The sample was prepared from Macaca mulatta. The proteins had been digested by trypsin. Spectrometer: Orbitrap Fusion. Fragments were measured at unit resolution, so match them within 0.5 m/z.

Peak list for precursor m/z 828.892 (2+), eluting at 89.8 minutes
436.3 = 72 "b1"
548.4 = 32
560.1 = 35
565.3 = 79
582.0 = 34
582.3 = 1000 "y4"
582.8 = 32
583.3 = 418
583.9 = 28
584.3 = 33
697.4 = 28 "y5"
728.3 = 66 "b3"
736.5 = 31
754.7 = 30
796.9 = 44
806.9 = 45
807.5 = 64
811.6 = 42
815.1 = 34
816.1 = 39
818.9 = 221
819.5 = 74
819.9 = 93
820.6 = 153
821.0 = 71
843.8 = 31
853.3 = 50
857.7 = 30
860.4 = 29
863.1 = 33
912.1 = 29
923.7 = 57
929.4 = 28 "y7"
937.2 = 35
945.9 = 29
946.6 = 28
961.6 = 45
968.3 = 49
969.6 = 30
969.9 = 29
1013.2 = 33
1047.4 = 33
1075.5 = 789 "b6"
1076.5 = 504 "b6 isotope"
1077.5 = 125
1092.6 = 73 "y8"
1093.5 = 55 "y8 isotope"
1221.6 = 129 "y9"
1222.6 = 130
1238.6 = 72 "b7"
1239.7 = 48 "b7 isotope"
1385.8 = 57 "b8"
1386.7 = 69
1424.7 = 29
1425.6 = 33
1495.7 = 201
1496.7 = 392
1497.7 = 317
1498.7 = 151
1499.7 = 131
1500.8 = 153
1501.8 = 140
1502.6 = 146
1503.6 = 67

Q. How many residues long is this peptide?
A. A total of 10 residues.

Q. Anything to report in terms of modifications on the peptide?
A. Yes, it is modified: a TMTpro tag on the N-terminus.

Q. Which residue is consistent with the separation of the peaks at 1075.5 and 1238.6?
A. Peak-to-peak difference 163.1; matches tyrosine (Y), residue mass 163.1.

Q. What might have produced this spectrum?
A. [+304.2071]-MEYMTDYFPR
Confidence: secure, 99%
Alternatives: -

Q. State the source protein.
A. Ectonucleotide pyrophosphatase/phosphodiesterase family member 3 (EGK_15350, G7MQD3), residues 383 to 392; the same sequence is also encoded elsewhere (other genes: 1).

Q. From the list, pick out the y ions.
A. y4, y5, y7, y8 and y9.